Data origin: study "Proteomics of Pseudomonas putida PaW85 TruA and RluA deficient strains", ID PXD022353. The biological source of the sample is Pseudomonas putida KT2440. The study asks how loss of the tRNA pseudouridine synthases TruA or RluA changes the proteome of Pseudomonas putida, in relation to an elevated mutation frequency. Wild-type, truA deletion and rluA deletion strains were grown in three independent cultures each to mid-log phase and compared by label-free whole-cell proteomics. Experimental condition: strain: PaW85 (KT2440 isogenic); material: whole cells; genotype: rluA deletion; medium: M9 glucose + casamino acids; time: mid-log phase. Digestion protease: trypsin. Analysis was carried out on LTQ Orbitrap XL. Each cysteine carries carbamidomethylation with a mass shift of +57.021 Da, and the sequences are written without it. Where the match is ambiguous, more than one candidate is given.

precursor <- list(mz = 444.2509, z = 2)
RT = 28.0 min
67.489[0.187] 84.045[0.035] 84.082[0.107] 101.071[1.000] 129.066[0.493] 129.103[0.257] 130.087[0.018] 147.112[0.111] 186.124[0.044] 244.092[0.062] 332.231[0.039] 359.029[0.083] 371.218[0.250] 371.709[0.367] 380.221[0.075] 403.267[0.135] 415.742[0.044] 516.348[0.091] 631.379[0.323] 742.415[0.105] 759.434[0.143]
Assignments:
ion	m/z
Imm-Q-NH3	84.05
Imm-K-NH3	84.08
a2	101.07
b2	129.07
y1-H2O	129.10
y1-NH3	130.09
y1	147.11
int. GK	186.12
int. QD	244.09
y3	332.23
y7-H2O 2+	371.22
y7-NH3 2+	371.71
y7 2+	380.22
y4	403.27
y8 2+	415.74
y5	516.35
y6	631.38
y7-NH3	742.42
y7	759.43
Call: GAQDLAGKK
Certainty: 0.99
Elemental formula: C37H66N12O13
Theoretical neutral mass: 886.4872 Da
Precursor error: +0.0 ppm
Share of listed intensity explained: 93%
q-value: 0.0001
Protein match: Periplasmic cystine-binding protein (fliY, Q88RA6)
Location: 142-150
Neutral mass: 886.487 Da
Residues the ladder does not order: G7-K8